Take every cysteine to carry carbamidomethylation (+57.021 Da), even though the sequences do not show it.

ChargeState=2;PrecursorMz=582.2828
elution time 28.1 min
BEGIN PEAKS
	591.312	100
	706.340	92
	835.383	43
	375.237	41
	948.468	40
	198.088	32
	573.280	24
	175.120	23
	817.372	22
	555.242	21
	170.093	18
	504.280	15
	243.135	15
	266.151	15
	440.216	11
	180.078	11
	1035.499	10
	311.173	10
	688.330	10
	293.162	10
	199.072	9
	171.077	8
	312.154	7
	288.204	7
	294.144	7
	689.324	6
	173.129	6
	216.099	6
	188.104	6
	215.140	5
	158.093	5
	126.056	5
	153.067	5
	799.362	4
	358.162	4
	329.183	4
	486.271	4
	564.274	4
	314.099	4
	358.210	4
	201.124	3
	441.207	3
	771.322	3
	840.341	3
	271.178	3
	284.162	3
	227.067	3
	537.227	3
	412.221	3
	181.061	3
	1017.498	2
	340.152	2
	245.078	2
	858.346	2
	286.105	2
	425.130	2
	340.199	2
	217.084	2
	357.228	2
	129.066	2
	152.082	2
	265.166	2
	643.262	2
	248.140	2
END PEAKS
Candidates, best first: {"QSLEDSESLR": "99%"}
Modified residues: none | Monoisotopic mass: 1162.5466 Da | Explained intensity: 83% | Bond coverage: 9 of 9 | Protein match: Leucine-rich repeat-containing protein 45 (LRRC45, Q96CN5) | Protein positions: 424-433 | Organism: Homo sapiens | Measured neutral mass: 1162.551 Da
Annotation: {"591.312": "y5+", "706.340": "y6+", "835.383": "y7+", "375.237": "y3+", "948.468": "y8+", "198.088": "b2-H2O+", "573.280": "prec-H2O++", "175.120": "y1+", "817.372": "y7-H2O+", "555.242": "b5-H2O+", "504.280": "y4+", "243.135": "internal LE", "440.216": "b4-H2O+", "1035.499": "y9+", "311.173": "b3-H2O+", "688.330": "y6-H2O+", "199.072": "b2-NH3+", "312.154": "b3-NH3+", "288.204": "y2+", "173.129": "internal SL-CO", "216.099": "b2+", "188.104": "a2+", "215.140": "internal LE-CO", "158.093": "y1-NH3+", "358.162": "internal LED", "329.183": "b3+", "486.271": "y4-H2O+", "358.210": "y3-NH3+", "201.124": "internal SL", "771.322": "b7-H2O+", "271.178": "y2-NH3+", "227.067": "internal ED-H2O", "1017.498": "y9-H2O+", "340.152": "internal LED-H2O", "245.078": "internal ED", "858.346": "b8-H2O+", "217.084": "internal SE", "357.228": "y3-H2O+", "643.262": "b6-NH3+"}

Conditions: The specimen is from Homo sapiens. The digestion used trypsin. Fragmentation type: HCD.